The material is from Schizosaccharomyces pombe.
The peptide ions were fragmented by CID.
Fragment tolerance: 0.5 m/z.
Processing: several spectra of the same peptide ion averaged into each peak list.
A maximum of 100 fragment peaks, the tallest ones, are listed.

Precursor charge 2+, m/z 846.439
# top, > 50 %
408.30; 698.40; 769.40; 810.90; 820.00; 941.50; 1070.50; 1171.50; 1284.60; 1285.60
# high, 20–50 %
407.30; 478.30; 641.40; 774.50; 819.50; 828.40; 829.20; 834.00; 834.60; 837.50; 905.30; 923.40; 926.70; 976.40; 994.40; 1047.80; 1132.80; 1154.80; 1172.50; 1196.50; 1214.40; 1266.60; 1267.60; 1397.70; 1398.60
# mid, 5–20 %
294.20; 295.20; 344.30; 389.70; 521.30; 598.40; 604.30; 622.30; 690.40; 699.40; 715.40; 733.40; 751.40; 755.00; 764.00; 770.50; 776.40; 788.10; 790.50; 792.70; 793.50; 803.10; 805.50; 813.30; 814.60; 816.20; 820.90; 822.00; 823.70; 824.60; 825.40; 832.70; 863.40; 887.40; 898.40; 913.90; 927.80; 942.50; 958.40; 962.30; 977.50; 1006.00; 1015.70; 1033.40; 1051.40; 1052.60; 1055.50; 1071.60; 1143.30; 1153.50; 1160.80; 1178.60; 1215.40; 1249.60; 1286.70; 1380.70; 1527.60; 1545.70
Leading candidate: M(ox)FILTETAAGYAIFK, confident, 99%
Chemical formula: C80H122N16O22S
Share of listed intensity explained: 52%
Bonds covered: 12 of 14
Source protein: Nucleolar protein 58 (nop58, Q9P7S7)
Residues: 1-15
Species: Schizosaccharomyces pombe
Stretches of unproven order: M1-F2, T7-A8
Peak annotations:
y2 294.20
y3 407.30
y4 478.30
y5 641.40
y6 698.40
y7 769.40
y9 941.50
y10 1070.50
y11 1171.50
y12 1284.60
y13 1397.70
b3 408.30
b4 521.30
b5 622.30
b6 751.40
b8 923.40
b9 994.40
b10 1051.40
b11 1214.40
b13 1398.60
b14 1545.70
b5-H2O 604.30
b6-H2O 733.40
b9-H2O 976.40
b10-H2O 1033.40
b11-H2O 1196.50
b12-H2O or y12-NH3 1267.60
b13-H2O or y13-NH3 1380.70
prec-H2O^2 837.50
y6 iso1 699.40
y7 iso1 770.50
y9 iso1 942.50
b9-H2O iso1 977.50
b10 iso1 1052.60
y10 iso1 1071.60
y11 iso1 1172.50
b11 iso1 1215.40